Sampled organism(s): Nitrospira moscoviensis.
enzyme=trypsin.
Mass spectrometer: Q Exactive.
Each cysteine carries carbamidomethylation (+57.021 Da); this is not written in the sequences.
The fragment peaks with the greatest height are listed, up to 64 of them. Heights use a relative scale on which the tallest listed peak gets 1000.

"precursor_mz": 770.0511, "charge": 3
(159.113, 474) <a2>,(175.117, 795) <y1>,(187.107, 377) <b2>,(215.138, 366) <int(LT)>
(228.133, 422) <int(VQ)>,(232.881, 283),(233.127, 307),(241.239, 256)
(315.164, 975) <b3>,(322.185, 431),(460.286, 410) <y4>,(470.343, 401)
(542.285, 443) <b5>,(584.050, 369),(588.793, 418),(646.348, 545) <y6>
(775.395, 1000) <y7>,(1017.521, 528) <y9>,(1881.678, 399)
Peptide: SVQVQQPYLTM[Oxidation]EIEGETLAR
P(correct): 90%
Lower-ranked matches: none found
Modifications: oxidation on M11 | Theoretical neutral mass: 2307.1417 Da | Error: -4.4 ppm | Share of listed intensity explained: 69% | Cleavages seen: 8 of 19 | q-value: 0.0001 | Organism: Nitrospira moscoviensis